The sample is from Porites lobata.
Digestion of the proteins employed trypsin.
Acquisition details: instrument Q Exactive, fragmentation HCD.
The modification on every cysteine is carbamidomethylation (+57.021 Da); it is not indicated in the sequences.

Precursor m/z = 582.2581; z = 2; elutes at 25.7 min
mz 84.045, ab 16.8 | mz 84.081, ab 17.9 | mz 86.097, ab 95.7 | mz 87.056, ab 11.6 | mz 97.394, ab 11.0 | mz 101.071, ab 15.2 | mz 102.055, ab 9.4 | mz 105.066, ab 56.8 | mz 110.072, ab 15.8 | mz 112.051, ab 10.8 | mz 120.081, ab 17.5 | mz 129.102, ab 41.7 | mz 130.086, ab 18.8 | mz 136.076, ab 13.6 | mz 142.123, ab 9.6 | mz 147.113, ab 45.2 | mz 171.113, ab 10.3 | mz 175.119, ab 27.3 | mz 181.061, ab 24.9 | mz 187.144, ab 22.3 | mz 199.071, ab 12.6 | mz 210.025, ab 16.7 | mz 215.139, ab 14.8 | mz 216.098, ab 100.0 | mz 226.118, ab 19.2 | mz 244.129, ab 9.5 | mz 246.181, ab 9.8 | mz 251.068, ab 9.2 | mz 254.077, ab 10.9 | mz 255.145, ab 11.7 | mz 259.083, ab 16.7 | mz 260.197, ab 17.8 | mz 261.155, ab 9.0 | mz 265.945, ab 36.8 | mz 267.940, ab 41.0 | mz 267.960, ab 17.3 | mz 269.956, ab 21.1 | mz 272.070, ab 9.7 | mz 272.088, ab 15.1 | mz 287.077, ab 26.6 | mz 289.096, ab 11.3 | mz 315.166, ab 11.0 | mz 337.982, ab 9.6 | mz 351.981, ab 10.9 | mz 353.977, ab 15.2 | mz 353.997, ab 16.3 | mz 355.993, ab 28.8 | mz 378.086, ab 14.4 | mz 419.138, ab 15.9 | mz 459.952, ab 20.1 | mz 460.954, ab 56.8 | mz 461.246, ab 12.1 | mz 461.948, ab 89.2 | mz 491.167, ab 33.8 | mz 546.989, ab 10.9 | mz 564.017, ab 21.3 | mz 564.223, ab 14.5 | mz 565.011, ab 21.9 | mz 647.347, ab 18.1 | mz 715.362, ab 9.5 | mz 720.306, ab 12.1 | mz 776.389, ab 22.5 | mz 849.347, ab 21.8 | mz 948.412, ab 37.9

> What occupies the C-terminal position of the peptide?
Residue: lysine (K).

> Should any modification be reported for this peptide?
No, none.

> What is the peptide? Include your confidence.
- SQVEDDDDLK (0.99)

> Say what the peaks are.
mz,ion
147.113,y1
260.197,y2
720.306,y6
849.347,y7
948.412,y8
216.098,b2
315.166,b3
129.102,y1-18
130.086,y1-17
199.071,b2-17
84.045,immonium E-18
84.081,immonium K-17
86.097,immonium L/I
101.071,immonium Q
102.055,immonium E

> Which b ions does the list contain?
b2 and b3.

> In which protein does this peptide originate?
CARD domain-containing protein (PLOB_00028229, A0ABN8NU99), residues 442 to 451.

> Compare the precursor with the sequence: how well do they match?
The calculated m/z is 582.2568, so the error is +2.3 ppm.